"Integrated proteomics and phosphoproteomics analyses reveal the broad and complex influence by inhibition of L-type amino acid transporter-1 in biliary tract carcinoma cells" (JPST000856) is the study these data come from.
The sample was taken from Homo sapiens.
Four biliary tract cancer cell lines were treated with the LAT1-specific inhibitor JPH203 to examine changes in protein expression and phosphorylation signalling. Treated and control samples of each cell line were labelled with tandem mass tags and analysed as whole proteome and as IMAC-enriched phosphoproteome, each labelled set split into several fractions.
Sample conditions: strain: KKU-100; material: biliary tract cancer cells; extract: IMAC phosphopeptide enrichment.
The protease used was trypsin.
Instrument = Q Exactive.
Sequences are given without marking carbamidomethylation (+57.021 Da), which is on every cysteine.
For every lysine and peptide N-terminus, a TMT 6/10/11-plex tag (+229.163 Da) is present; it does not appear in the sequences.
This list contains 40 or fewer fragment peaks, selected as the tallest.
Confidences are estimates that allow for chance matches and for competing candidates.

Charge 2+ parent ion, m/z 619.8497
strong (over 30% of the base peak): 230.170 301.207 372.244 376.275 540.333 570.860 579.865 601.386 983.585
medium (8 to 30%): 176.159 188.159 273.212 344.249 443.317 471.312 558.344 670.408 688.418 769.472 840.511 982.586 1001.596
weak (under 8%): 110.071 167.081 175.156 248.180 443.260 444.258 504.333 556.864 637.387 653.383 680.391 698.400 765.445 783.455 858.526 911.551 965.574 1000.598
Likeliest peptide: AAVS[Phospho]PQK
Estimated confidence: firm, 99%
PTMs: phosphorylation on S4
Calculated monoisotopic mass: 1237.6837 Da
Mass error: +0.9 ppm
Cleavages seen: 6 of 6
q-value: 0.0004
Source protein: Breast cancer metastasis-suppressor 1 (BRMS1, Q9HCU9)
Order not shown by the fragments: none
Fragment ions: 230.170 (whole tag), 372.244 (b2), 601.386 (y3), 570.860 (precursor-H3PO4++), 301.207 (b1), 540.333 (b4-H3PO4), 376.275 (y1), 273.212 (a1), 471.312 (b3), 344.249 (a2), 670.408 (y4-H3PO4), 769.472 (y5-H3PO4), 840.511 (y6-H3PO4), 443.317 (a3), 504.333 (y2), 765.445 (b6-H3PO4), 637.387 (b5-H3PO4)